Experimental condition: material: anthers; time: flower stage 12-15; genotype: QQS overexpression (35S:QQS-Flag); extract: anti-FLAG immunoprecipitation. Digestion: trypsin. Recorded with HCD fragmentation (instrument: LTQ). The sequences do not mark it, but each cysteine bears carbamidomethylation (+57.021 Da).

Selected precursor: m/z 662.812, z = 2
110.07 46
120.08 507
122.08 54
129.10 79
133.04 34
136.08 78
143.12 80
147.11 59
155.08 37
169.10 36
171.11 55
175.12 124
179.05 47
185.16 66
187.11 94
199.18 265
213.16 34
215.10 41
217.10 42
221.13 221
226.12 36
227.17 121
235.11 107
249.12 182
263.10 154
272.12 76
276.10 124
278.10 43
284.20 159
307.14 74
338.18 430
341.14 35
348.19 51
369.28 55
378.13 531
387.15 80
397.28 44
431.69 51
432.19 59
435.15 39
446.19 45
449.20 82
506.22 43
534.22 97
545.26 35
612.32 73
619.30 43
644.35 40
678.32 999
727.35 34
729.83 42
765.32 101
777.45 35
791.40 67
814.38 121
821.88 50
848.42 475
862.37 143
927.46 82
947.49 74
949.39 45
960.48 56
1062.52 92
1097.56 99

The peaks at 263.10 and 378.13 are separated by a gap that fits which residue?
Here the gap is 115.03, a match for aspartate (D) with its residue mass of 115.03.

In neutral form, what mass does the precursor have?
The m/z less the proton mass (1.00728), all multiplied by 2, is 1323.609 Da.

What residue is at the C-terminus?
R (arginine).

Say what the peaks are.
y1 at 175.12 | y2 at 338.18 | y5 at 678.32 | y6 at 791.40 | y7 at 848.42 | y8 at 947.49 | y9 at 1062.52 | b2 at 263.10 | b3 at 378.13 | b5 at 534.22 | a2 at 235.11 | a5 at 506.22 | internal GI-CO at 143.12 | internal GI at 171.11 | internal DV-CO at 187.11 | internal DV at 215.10 | internal PQ at 226.12 | internal DVG at 272.12 | internal PQD at 341.14 | internal DDVG at 387.15 | immonium F at 120.08 | immonium Y at 136.08

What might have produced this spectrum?
FDDVGIPQDYR [very high]

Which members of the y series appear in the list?
y1, y2, y5, y6, y7, y8 and y9.